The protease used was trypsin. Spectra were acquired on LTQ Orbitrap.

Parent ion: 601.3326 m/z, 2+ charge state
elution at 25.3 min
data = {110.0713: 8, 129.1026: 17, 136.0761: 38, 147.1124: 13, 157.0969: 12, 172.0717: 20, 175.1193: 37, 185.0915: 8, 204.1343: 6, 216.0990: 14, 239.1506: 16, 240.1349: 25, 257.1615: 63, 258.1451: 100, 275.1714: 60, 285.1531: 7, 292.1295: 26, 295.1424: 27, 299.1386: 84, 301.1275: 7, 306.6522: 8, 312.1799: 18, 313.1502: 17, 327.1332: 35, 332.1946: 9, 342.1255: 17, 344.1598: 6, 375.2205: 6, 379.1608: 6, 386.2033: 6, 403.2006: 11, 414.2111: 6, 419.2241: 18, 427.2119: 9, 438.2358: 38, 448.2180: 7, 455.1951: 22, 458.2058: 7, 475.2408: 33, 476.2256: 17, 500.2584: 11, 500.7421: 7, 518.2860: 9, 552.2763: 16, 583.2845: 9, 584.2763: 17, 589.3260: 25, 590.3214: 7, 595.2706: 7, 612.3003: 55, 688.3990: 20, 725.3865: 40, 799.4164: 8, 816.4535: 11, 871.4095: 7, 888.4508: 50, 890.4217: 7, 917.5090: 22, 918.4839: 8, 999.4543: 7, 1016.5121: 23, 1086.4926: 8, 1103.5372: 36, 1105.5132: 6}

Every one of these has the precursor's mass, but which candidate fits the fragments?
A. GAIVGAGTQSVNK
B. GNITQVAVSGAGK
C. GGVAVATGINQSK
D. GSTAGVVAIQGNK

Best fit: B

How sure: very strong, 99%
Fragment matches: 129.1026 y(1)-H2O, 147.1124 y(1), 172.0717 b(2), 204.1343 y(2), 216.0990 int. SGA, 257.1615 a(3), 258.1451 y(3)-NH3, 275.1714 y(3), 285.1531 b(3), 332.1946 y(4), 386.2033 b(4), 419.2241 y(5), 518.2860 y(6), 589.3260 y(7), 688.3990 y(8), 816.4535 y(9), 917.5090 y(10)